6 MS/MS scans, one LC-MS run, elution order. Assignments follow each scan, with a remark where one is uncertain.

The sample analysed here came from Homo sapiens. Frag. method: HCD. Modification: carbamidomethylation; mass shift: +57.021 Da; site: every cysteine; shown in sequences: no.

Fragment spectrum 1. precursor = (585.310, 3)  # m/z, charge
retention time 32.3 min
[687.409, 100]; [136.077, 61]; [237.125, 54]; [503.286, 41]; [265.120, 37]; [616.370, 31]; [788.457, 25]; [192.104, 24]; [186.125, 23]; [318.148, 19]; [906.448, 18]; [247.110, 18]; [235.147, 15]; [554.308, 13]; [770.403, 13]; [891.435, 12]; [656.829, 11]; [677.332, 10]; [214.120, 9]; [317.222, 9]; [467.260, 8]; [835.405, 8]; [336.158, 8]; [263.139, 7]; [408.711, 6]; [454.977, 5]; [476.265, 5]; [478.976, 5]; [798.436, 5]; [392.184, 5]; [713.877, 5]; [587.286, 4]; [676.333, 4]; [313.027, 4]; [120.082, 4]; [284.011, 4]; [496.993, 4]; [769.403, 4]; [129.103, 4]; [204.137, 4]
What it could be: {"(carb)-MLSGSKRYTAIGELGK": 0.90}
Stretches of unproven order: M1-R7, G12-E13, G15-K16
Peak labels: 687.409 is y7 | 136.077 is imm(Y) | 237.125 is YT-28 internal | 503.286 is y5 | 265.120 is YT internal | 616.370 is y6 | 788.457 is y8 | 186.125 is y2-18 | 318.148 is YTA-18 internal | 247.110 is YT-18 internal | 317.222 is y3 | 467.260 is y9-18^2+ | 336.158 is YTA internal | 476.265 is y9^2+ | 129.103 is y1-18 | 204.137 is y2

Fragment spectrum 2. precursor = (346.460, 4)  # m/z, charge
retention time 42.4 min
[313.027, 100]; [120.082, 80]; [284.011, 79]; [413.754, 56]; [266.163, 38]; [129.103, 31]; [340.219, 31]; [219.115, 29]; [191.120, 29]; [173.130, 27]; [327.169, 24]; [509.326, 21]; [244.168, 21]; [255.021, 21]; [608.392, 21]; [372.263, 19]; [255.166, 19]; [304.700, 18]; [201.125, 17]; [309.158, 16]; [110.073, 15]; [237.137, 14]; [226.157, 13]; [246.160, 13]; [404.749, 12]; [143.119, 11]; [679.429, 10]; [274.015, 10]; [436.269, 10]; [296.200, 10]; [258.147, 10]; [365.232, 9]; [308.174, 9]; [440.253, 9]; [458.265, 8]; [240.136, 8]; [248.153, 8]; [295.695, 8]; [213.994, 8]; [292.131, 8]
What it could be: {"LSLSGVFAVHKPK": 0.90}
Stretches of unproven order: L1-S2, L3-G5, P12-K13
Peak labels: 120.082 is imm(F) | 413.754 is y7^2+ | 266.163 is HK internal | 129.103 is y1-18 | 340.219 is y6^2+ | 219.115 is FA internal | 191.120 is FA-28 internal | 173.130 is a2 | 509.326 is y4 | 244.168 is y2 | 608.392 is y5 | 372.263 is y3 | 255.166 is y4^2+ | 304.700 is y5^2+ | 201.125 is b2 | 110.073 is imm(H) | 237.137 is VH internal | 226.157 is y2-18 | 679.429 is y6 | 436.269 is AVHK internal | 296.200 is b3-18 | 258.147 is LSG internal | 365.232 is VHK internal | 308.174 is AVH internal | 440.253 is b5-18 | 458.265 is b5 | 240.136 is LSG-18 internal

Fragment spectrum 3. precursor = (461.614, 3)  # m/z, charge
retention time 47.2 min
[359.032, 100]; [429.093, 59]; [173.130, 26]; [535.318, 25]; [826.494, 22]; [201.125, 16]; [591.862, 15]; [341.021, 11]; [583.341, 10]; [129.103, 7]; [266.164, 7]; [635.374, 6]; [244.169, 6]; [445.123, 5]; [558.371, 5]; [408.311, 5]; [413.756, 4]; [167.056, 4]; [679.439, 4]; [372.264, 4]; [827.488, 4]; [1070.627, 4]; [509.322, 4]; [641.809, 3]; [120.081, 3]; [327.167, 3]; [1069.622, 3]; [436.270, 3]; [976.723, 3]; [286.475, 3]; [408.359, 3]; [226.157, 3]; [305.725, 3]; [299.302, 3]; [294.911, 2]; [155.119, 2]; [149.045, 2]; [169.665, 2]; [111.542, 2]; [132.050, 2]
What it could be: {"LSLSGVFAVHKPK": 0.99}
Stretches of unproven order: S4-V6, A8-V9, P12-K13
Peak labels: 173.130 is a2 | 535.318 is y10^2+ | 826.494 is y7 | 201.125 is b2 | 591.862 is y11^2+ | 583.341 is y11-17^2+ | 129.103 is y1-18 | 635.374 is y12^2+ | 244.169 is y2 | 413.756 is y7^2+ | 679.439 is y6 | 372.264 is y3 | 1070.627 is y10 iso1 | 509.322 is y4 | 120.081 is imm(F) | 1069.622 is y10 | 436.270 is AVHK internal | 226.157 is y2-18

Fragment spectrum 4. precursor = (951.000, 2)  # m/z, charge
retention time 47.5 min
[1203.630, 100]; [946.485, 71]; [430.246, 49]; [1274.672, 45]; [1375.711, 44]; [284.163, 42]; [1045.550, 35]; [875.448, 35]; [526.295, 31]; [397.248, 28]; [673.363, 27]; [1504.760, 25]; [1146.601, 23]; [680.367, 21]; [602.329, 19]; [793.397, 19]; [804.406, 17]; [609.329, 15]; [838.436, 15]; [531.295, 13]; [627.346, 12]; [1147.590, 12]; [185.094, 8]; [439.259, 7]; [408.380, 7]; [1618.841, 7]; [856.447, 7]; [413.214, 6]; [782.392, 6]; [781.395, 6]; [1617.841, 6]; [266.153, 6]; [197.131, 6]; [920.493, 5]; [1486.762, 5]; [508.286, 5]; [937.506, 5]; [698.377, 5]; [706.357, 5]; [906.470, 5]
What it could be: {"SPVLETAGTVAAMAATPSAR": 0.99}
Stretches of unproven order: S1-P2, P17-R20
Peak labels: 1203.630 is y13 | 946.485 is y10 | 430.246 is y4 | 1274.672 is y14 | 1375.711 is y15 | 284.163 is b3 | 1045.550 is y11 | 875.448 is y9 | 526.295 is b5 | 397.248 is b4 | 673.363 is y7 | 1504.760 is y16 | 1146.601 is y12 | 680.367 is b7-18 | 602.329 is y6 | 804.406 is y8 | 609.329 is b6-18 | 838.436 is b9-18 | 531.295 is y5 | 627.346 is b6 | 185.094 is b2 | 439.259 is PVLE internal | 1618.841 is y17 iso1 | 856.447 is b9 | 413.214 is y4-17 | 1617.841 is y17 | 266.153 is b3-18 | 197.131 is PV internal | 1486.762 is y16-18 | 508.286 is b5-18 | 937.506 is b10-18 | 698.377 is b7

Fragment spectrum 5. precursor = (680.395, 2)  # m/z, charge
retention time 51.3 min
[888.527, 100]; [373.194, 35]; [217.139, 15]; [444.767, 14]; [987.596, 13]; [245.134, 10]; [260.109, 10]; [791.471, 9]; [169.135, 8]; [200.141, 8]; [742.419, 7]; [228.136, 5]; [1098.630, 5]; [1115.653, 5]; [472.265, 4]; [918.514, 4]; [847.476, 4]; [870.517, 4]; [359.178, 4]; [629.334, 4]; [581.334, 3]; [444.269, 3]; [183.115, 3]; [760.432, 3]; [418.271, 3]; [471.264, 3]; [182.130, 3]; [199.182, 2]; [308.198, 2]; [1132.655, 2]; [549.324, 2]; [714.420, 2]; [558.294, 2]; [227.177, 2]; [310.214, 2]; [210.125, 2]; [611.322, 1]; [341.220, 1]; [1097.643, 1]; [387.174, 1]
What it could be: {"IMQVPPLYSALK": 0.99}
Stretches of unproven order: I1-M2, P6-L7, S9-K12
Peak labels: 888.527 is y8 | 373.194 is b3 | 217.139 is a2 | 444.767 is y8^2+ | 987.596 is y9 | 245.134 is b2 | 260.109 is MQ internal | 791.471 is y7 | 200.141 is QV-28 internal | 228.136 is QV internal | 1098.630 is y10-17 | 1115.653 is y10 | 472.265 is b4 | 870.517 is y8-18 | 359.178 is MQV internal | 629.334 is PPLYSA internal | 581.334 is y5 | 444.269 is a4 | 418.271 is y4 | 471.264 is PPLY internal | 308.198 is PPL internal | 549.324 is y10-18^2+ | 558.294 is PPLYS internal | 1097.643 is y10-18

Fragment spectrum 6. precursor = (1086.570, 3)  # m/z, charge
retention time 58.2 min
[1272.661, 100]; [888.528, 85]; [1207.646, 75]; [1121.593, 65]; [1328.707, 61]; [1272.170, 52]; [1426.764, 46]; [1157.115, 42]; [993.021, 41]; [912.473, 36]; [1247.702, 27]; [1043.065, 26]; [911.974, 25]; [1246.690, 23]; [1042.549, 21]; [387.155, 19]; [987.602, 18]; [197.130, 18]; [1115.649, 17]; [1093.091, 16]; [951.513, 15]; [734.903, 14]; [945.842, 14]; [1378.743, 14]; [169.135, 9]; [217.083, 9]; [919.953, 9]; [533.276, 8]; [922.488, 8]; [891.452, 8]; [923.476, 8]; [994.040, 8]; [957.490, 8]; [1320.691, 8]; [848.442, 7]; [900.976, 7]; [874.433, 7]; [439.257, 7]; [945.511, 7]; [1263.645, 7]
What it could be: {"TDTSPVLETAGTVAAM(ox)AATPSARAAAAVVAAAART": 0.60}
Peak labels: 1272.661 is y28^2+ | 1043.065 is y23^2+ | 387.155 is b4-18 | 1378.743 is y30^2+ | 217.083 is b2 | 922.488 is y20^2+ | 1320.691 is y29-17^2+ | 1263.645 is y28-18^2+